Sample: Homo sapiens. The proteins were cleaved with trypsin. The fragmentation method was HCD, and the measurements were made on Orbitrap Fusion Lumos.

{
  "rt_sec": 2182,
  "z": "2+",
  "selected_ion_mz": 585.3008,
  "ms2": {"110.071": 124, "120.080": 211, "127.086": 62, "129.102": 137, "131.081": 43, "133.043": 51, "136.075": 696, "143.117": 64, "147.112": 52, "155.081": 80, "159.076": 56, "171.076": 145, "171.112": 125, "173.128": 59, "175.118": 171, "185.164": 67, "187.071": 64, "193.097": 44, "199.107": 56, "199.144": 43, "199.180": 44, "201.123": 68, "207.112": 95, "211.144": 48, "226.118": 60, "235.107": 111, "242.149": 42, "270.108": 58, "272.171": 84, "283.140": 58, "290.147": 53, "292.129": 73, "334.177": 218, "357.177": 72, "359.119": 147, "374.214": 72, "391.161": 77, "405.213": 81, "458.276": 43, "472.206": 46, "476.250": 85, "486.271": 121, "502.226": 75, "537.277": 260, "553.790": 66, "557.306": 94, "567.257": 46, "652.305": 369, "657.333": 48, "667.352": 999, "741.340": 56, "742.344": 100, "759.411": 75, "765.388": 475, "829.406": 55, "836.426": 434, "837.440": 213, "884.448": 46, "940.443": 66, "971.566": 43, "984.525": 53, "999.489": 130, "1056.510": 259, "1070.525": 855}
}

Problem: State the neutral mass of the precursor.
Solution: Neutral mass = 2 × (m/z − 1.00728) = 1168.587 Da.

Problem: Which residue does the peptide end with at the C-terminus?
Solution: R = arginine.

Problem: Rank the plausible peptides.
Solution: LGYALDYAQR [confident, 99%]

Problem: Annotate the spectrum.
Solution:
y1+	175.118
y3+	374.214
y4+	537.277
y5+	652.305
y6+	765.388
y7+	836.426
y8+	999.489
y9+	1056.510
b2+	171.112
b3+	334.177
b4+	405.213
a2+	143.117
internal GYA	292.129
Imm-Y	136.075

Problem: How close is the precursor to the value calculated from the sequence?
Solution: By calculation the m/z is 585.3011, which means an error of -0.5 ppm.

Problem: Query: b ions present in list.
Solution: b2, b3 and b4.

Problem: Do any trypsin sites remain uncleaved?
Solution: Missed cleavages: none.

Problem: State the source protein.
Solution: Collagen alpha-3(VI) chain (COL6A3, P12111), residues 916 to 925.